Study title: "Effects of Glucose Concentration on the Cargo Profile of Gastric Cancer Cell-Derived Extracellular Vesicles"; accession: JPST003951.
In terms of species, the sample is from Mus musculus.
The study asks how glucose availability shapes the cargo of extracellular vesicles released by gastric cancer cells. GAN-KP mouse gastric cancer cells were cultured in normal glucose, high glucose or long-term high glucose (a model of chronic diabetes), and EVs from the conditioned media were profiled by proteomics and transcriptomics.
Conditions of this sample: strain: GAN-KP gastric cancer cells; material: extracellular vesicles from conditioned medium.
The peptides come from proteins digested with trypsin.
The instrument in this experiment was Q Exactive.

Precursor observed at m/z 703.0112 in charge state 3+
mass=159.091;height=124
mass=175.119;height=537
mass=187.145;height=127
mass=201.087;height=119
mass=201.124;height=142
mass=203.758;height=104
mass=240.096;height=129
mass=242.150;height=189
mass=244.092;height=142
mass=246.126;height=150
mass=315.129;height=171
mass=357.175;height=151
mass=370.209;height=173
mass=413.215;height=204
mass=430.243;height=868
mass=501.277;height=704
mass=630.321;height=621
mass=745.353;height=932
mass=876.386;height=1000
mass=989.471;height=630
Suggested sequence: LDQAASYLQQLMDEAPSAR (very likely)
Modifications: none; Molecular formula: C89H143N25O32S; Calculated monoisotopic mass: 2106.0052 Da; Precursor error: +3.1 ppm; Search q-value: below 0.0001
Ions assigned:
mz,ion
175.119,y1
201.087,int EA
201.124,a2
242.150,int LQ
244.092,int DQ
315.129,int DQA
357.175,b3
370.209,int LQQ
413.215,y4-NH3
430.243,y4
501.277,y5
630.321,y6
745.353,y7
876.386,y8
989.471,y9